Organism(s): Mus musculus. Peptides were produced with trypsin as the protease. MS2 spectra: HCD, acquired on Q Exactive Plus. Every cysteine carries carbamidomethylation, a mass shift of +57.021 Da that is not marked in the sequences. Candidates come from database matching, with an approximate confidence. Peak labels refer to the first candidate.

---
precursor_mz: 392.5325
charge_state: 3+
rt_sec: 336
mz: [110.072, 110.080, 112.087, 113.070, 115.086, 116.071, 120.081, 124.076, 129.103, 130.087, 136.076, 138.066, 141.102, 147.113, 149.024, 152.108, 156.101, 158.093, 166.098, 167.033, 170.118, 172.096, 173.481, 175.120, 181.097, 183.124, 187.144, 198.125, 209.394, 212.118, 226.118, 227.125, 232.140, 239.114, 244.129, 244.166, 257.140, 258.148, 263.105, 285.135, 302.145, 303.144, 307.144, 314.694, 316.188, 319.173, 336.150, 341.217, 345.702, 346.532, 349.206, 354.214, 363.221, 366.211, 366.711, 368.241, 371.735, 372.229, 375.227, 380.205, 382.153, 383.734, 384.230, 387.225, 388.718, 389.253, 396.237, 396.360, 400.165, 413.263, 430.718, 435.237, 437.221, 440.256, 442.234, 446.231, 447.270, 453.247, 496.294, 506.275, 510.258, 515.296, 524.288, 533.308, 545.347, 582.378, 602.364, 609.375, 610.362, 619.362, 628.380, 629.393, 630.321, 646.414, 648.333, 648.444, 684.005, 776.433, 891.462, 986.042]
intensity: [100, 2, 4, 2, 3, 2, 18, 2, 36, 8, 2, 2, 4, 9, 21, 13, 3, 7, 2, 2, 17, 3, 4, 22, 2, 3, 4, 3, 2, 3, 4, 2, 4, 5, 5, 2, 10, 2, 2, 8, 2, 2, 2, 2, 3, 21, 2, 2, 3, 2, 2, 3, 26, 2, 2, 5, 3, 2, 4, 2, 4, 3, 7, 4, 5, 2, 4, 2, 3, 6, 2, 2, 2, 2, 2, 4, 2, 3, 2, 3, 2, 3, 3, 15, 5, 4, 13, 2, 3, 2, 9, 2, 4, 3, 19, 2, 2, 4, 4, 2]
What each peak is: H immonium = 110.072, y1 = 175.120, y3 = 319.173, y5 = 648.333, F immonium = 120.081, y4 = 533.308, a2 = 257.140, b2 = 285.135, y1-NH3 = 158.093, y6++ = 388.718, internal-DK = 244.129, y2 = 232.140, R-NH3 immonium = 112.087, y7++ = 446.231, y5-H2O = 630.321, b3-H2O = 382.153, y7 = 891.462, y6 = 776.433, b3 = 400.165, y4-H2O = 515.296, y3-NH3 = 302.145, y6-NH3++ = 380.205, y4-H2O++ = 258.148, y7-H2O++ = 437.221, internal-FD = 263.105
Candidate peptides:
1) HFDKDK[+86.0368]SGR	90%
Mods: hydroxyisobutyrylation on K6
Formula: C50H78N16O17
Monoisotopic mass: 1174.5731 Da
Error: +2.2 ppm
Intensity explained: 45%
Backbone bonds with an ion: 7 of 8
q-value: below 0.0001
Taxon: Mus musculus
Neutral mass: 1174.576 Da
Order not fixed by the main ion series: H1-F2